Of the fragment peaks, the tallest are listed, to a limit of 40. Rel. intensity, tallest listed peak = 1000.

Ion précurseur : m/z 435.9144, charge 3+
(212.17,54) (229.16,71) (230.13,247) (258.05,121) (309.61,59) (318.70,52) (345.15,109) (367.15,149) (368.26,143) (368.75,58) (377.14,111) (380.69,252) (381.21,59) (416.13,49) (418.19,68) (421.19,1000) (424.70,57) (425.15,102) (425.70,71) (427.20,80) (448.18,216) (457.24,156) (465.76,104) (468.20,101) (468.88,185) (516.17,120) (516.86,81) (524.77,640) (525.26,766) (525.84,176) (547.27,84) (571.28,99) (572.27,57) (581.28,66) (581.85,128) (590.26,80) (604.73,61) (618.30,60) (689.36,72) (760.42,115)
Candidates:
1. [+304.2071]-ALGATC[+57.0215]GPVR (confidence 0.90)
Mods: a TMTpro tag on the N-terminus and carbamidomethylation on C6
Chemical formula: C49[13C]7H97N15[15N]2O16S
Calculated monoisotopic mass: 1304.7195 Da
Precursor mass error: +1.4 ppm
Bond coverage: 5 of 9
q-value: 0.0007
From protein: Exodeoxyribonuclease III (xth, A0ABY3WI63)
Precursor neutral mass: 1304.721 Da
Fragment matches:
y7++	380.69
y7+	760.42
y6++	345.15
y9++	465.76
b7++	468.20
y5-NH3+	571.28
b8++	516.86
y6+	689.36

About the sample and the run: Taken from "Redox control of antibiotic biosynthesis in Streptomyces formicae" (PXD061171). The sample was obtained from Streptomyces formicae. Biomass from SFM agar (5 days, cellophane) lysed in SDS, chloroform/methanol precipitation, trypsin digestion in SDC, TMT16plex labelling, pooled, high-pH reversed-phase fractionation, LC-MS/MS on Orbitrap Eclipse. Recorded for this sample: material: whole-cell biomass; medium: SFM agar; time: 5 days growth. Enzymatic digestion was performed using trypsin. Instrument: Orbitrap Eclipse (fragmentation by CID). MS2 resolution: low (0.5 m/z tolerance).